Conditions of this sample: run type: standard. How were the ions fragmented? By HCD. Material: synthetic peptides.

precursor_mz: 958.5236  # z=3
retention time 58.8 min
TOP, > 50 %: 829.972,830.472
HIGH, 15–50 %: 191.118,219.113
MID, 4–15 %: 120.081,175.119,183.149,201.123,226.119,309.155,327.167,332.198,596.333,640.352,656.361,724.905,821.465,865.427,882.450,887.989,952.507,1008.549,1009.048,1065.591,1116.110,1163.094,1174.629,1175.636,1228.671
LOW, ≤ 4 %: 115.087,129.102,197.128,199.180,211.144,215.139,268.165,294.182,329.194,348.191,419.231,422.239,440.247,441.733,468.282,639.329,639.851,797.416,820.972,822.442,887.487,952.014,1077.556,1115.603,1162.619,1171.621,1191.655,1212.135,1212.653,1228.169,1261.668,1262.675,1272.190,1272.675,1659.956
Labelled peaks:
120.081,immonium F
175.119,y1
183.149,PL-CO internal
191.118,a2
197.128,PV internal
201.123,LS internal
211.144,PL internal
215.139,TL internal
219.113,b2
226.119,PQ internal
268.165,PLG internal
309.155,PQT-H2O internal
327.167,PQT internal
329.194,y3
332.198,b3
348.191,FLS internal
419.231,b4
441.733,y9^2+
468.282,PLGLS internal
596.333,y12^2+
639.329,y7-NH3
639.851,y13^2+
640.352,y13^2+ 13C
656.361,y7
724.905,y15^2+
820.972,y17-H2O^2+
821.465,y17-NH3^2+
829.972,y17^2+
830.472,y17^2+ 13C
865.427,y9-NH3
882.450,y9
887.487,y18^2+
887.989,y18^2+ 13C
952.014,y19^2+
952.507,y19^2+ 13C
1008.549,y20^2+
1009.048,y20^2+ 13C
1115.603,y22^2+
1174.629,y12-NH3
1175.636,y12-NH3 13C
1191.655,y12
1228.169,y24^2+
1261.668,y13-NH3
1262.675,y25-H2O^2+
Call: AFLSPQTLLEDPLGLSPVLPEGGGRGPR (very high, 99%)
Mods: none
Elemental formula: C129H209N35O39
Theoretical neutral mass: 2872.5447 Da
Error: +1.5 ppm
Share of listed intensity explained: 85%
Backbone bonds with an ion: 15 of 27